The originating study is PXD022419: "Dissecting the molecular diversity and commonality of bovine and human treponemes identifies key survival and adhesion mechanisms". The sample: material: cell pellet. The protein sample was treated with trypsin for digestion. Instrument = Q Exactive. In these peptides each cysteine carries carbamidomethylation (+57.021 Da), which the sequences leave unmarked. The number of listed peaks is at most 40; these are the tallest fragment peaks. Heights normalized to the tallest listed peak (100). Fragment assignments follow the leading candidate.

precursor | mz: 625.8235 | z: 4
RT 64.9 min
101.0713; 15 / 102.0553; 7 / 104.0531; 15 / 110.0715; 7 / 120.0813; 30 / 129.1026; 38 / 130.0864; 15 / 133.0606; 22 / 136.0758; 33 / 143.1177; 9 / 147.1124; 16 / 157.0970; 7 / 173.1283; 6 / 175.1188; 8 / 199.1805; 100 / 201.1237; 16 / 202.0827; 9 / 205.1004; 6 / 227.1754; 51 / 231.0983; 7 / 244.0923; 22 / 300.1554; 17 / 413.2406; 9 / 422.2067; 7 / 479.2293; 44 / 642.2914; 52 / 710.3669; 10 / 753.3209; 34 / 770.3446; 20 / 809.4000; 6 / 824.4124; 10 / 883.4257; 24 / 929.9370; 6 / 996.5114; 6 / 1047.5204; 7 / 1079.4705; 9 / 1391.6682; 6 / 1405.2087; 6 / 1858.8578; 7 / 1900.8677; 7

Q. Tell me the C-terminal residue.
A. Lysine, K.

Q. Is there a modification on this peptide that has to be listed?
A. No, none to report.

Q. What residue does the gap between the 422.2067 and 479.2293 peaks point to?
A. The separation is 57.0226, consistent with glycine (G) at residue mass 57.0215.

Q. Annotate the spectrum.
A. y1 = 147.1124, y4 = 422.2067, y5 = 479.2293, y6 = 642.2914, y7 = 770.3446, y8 = 883.4257, y9 = 996.5114, b2 = 227.1754, b4 = 413.2406, b9 = 1047.5204, b13 = 1391.6682, y1-H2O = 129.1026, y1-NH3 = 130.0864, y7-NH3 = 753.3209, a2 = 199.1805, int(SI-CO) = 173.1283, int(SI) = 201.1237, int(GGS) = 202.0827, int(IAD) = 300.1554, imm. Q = 101.0713, imm. M = 104.0531, imm. Y = 136.0758

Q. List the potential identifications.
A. IIADIYDKDAADSIIIQYGGSMK
Confidence: secure

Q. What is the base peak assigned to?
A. m/z 199.1805 is assigned as a2, that is, the first 2 residues (II), charge 1+, minus CO.

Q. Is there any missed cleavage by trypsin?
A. Number missed: 1, directly after K8.

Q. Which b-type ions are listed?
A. b2, b4, b9 and b13.

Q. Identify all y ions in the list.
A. y1, y4, y5, y6, y7, y8 and y9.